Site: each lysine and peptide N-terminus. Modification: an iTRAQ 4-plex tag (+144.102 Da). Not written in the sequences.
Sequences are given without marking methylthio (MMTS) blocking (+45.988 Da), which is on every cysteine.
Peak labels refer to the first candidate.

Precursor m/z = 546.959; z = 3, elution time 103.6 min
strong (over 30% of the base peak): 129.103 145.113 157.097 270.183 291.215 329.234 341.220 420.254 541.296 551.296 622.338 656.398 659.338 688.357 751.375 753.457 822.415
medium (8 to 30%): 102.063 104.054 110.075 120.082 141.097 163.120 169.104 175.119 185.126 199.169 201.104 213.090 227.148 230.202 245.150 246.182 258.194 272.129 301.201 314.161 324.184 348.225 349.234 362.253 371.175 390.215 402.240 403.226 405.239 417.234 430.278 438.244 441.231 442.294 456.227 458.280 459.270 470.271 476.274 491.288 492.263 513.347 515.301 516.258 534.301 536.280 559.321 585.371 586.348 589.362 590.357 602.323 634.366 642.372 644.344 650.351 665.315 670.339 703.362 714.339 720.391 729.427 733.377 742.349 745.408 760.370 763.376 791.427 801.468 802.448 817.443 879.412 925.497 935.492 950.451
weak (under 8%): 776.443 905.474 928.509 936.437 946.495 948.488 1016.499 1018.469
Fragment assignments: y1 at 291.215, y2 at 362.253, y7++ at 438.244, y3 at 491.288, b3 at 536.280, prec-NH3+++ at 541.296, y4 at 590.357, b4 at 665.315, b6 at 879.412, b7 at 950.451
Peptide matches: {"YIDEVDAVVEAK": "high, 90%"}
Mods: only the fixed ones; Elemental formula: C68[13C]6H119N15[15N]2O24; Matched intensity: 14%; Order not fixed by the main ion series: Y1-D3

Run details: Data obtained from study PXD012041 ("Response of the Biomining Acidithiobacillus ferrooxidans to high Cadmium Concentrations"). This sample is of Acidithiobacillus ferrooxidans ATCC 53993 origin. Conditions of this sample: strain: ATCC 53993; material: cells; itraq mix: control (114), adapted to 100 mM CdSO4 (115), 60 min shock in 75 mM CdSO4 (116). Peptides were generated by digestion with trypsin. Spectra were acquired on TripleTOF 5600.